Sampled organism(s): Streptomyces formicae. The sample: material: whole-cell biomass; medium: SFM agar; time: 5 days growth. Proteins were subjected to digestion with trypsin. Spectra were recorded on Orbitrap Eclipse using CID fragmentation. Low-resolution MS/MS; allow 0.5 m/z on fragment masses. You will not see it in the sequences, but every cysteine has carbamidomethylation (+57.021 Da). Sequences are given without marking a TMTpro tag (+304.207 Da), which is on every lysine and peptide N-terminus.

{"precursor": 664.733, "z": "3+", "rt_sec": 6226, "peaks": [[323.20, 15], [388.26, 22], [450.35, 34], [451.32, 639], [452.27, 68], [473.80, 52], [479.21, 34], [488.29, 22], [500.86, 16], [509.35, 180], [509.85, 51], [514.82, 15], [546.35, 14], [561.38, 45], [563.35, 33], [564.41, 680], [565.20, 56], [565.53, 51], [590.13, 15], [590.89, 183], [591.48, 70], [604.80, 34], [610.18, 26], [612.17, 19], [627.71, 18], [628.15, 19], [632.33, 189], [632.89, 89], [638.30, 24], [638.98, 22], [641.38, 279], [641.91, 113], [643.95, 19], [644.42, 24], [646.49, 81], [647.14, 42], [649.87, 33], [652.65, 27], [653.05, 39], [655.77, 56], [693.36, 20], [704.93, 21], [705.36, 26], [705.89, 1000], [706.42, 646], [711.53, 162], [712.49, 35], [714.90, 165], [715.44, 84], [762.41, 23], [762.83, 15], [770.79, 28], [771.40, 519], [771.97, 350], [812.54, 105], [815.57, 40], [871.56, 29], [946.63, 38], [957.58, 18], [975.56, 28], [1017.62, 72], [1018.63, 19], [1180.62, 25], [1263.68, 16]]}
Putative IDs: {"LLIGGGMAYTFLK": "99%"}
Modifications: only the fixed ones; Share of listed intensity explained: 67%; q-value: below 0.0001; From protein: Phosphoglycerate kinase (pgk, A0ABY3WSF7); Residues: 220-232; Taxon: Streptomyces formicae
Ions assigned: y1 at 451.32; y1 13C at 452.27; b7++ at 473.80; y5++ at 488.29; b8++ at 509.35; y2 at 564.41; b9++ at 590.89; b10-H2O++ at 632.33; b10++ at 641.38; b3 at 644.42; y9++ at 646.49; b11-H2O++ at 705.89; y3 at 711.53; y3 13C at 712.49; b11++ at 714.90; b12-H2O++ at 762.41; b12++ at 771.40; y4 at 812.54; b6 at 815.57; b7 at 946.63; y5 at 975.56; b8 at 1017.62; b8 13C at 1018.63; b9 at 1180.62